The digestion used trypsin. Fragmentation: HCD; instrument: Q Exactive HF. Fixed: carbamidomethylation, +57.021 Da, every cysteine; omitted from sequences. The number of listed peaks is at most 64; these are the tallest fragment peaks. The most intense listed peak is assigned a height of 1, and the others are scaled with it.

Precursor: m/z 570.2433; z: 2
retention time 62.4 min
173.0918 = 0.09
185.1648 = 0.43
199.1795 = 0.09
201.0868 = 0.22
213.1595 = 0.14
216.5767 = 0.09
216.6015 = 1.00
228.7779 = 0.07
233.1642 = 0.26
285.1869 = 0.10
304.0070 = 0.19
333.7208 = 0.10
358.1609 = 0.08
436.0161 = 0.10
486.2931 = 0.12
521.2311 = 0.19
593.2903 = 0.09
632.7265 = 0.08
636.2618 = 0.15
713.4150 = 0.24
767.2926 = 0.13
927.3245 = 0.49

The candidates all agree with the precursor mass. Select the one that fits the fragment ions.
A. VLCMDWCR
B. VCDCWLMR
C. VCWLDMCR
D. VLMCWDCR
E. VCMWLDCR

It's A: VLCMDWCR. The number of matched b and y ions is 5 for A, 0 for B, 0 for C, 3 for D and 0 for E.

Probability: 99%
Ion assignments: a2 at 185.1648, b2 at 213.1595, y3 at 521.2311, y4 at 636.2618, y5 at 767.2926, y6 at 927.3245